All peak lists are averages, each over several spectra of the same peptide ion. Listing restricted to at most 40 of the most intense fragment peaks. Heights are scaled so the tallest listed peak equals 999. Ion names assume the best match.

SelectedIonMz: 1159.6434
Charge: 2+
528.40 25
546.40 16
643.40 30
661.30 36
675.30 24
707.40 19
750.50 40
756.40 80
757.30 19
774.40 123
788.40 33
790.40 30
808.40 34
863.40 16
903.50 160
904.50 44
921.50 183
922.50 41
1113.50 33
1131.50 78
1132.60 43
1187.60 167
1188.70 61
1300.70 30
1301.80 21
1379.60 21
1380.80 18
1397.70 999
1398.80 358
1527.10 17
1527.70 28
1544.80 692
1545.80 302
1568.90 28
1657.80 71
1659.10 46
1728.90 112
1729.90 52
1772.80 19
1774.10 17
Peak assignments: 750.50 y7+, 863.40 y8+ +L, 1187.60 y11+ +PNL, 1300.70 y12+ +L, 1397.70 y13+ +P, 1544.80 y14+ +F, 1657.80 y15+ +I, 1728.90 y16+ +A, 661.30 b6+, 774.40 b7+ +I, 921.50 b8+ +F, 1131.50 b10+ +PL, 1568.90 b14+, 675.30 y6-H2O+, 1379.60 y13-H2O+, 1527.70 y14-NH3+, 643.40 b6-H2O+, 756.40 b7-H2O+, 903.50 b8-H2O+, 1113.50 b10-H2O+, 757.30 b7-H2O+ isotope, 904.50 b8-H2O+ isotope, 922.50 b8+ isotope, 1132.60 b10+ isotope, 1188.70 y11+ isotope, 1301.80 y12+ isotope, 1398.80 y13+ isotope, 1545.80 y14+ isotope, 1729.90 y16+ isotope
Assignment: FLDTIAIFPLPNLLGFSNTPK (high)
Modified residues: none; Molecular formula: C112H172N24O29; Theoretical neutral mass: 2317.2722 Da; Matched intensity: 93%; Cleavages seen: 8 of 20; Order not shown by the fragments: F1-I5, P11-L13, G15-K21

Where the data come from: The sample analysed here came from Schizosaccharomyces pombe. How were the ions fragmented? By CID. Fragments were measured at unit resolution, so match them within 0.5 m/z.